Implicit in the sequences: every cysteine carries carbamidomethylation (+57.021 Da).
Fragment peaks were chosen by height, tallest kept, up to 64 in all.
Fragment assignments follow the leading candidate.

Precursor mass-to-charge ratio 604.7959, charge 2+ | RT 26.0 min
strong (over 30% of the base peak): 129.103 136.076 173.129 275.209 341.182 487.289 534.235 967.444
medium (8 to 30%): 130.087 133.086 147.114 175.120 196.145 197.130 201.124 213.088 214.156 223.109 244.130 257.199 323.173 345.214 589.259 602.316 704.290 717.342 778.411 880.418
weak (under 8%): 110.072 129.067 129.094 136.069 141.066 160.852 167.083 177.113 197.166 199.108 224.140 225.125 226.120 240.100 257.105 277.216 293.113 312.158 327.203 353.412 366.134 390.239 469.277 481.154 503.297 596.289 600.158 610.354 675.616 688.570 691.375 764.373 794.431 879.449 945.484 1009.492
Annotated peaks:
m/z 147.114: y1 +K
m/z 275.209: y2 +K
m/z 390.239: y3 +D
m/z 487.289: y4 +P
m/z 602.316: y5 +D
m/z 717.342: y6 +D
m/z 880.418: y7 +Y
m/z 967.444: y8 +S
m/z 129.103: y1-H2O
m/z 130.087: y1-NH3
m/z 257.199: y2-H2O
m/z 469.277: y4-H2O
m/z 224.140: b2-H2O
m/z 225.125: b2-NH3
m/z 312.158: b3-NH3
m/z 589.259: b5-H2O
m/z 704.290: b6-H2O
m/z 214.156: a2
m/z 596.289: parent-NH3(2+)
m/z 173.129: internal-LS-CO
m/z 201.124: internal-LS
m/z 213.088: internal-DP
m/z 244.130: internal-DK
m/z 341.182: internal-PDK
m/z 136.076: imm Y
Best match: QLSYDDPDKK (confident, 99%)
Elemental formula: C52H81N13O20 | Share of listed intensity explained: 64% | Backbone bonds with an ion: 8 of 9 | From protein: Intraflagellar transport protein 70B (IFT70B, Q8N4P2) | Position in protein: 530-539 | Organism: Homo sapiens | Measured neutral mass: 1207.577 Da | Order taken from the database: Q1-L2

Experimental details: Sample species: Homo sapiens. Acquired with HCD fragmentation.